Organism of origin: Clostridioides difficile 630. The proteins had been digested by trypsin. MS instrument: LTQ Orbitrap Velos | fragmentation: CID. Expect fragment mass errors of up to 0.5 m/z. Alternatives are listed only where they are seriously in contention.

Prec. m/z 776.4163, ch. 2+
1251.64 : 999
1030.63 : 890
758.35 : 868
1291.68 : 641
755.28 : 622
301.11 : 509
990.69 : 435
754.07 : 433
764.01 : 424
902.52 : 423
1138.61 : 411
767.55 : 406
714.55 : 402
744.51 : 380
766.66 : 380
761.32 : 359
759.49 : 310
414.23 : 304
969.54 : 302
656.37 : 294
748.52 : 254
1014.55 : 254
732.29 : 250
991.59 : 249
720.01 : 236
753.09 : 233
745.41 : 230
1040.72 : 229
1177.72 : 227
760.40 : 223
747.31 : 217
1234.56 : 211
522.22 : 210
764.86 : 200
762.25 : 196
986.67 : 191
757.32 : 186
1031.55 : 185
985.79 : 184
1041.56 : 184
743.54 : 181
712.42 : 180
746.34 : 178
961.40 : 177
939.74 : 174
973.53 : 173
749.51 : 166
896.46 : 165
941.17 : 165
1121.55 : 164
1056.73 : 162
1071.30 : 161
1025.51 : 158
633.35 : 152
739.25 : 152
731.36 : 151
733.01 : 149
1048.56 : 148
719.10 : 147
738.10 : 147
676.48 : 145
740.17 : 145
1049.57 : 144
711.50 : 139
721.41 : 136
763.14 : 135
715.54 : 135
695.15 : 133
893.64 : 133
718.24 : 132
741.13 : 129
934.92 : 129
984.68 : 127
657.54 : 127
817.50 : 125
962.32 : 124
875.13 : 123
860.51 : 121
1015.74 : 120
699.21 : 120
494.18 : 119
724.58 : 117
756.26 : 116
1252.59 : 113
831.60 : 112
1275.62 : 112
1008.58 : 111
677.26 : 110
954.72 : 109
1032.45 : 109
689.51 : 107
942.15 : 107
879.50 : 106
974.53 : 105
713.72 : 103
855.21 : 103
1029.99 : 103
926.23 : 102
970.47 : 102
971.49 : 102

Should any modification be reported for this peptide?
Yes, it has oxidation on M2.

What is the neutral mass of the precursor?
Subtract 1.00728 from the m/z and multiply the result by 2: 1550.818 Da.

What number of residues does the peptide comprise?
Length: 14 residues.

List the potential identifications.
IM(ox)NFGAFVEILPGK
Probability: 99%

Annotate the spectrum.
y3 +PGK at 301.11 | y4 +L at 414.23 | y6 +EI at 656.37 | y7 +V at 755.28 | y8 +F at 902.52 | y9 +A at 973.53 | y10 +G at 1030.63 | y11 +F at 1177.72 | y12 +N at 1291.68 | y13^2+ +M(ox) at 720.01 | b4 at 522.22 | b8 at 896.46 | b9 +E at 1025.51 | b10 +I at 1138.61 | b11 +L at 1251.64 | b10-17 at 1121.55 | b11-17 at 1234.56 | a4 at 494.18 | parent-18^2+ at 767.55 | y6 isotope at 657.54 | y7 isotope at 756.26 | y9 isotope at 974.53 | y10 isotope at 1031.55 | b11 isotope at 1252.59

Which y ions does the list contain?
y3, y4, y6, y7, y8, y9, y10, y11, y12 and y13.

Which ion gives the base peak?
At m/z 1251.64 the ion is b11, which denotes the first 11 residues (IMNFGAFVEIL), charge 1+.

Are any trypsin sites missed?
No missed sites.

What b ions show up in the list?
b4, b8, b9, b10 and b11.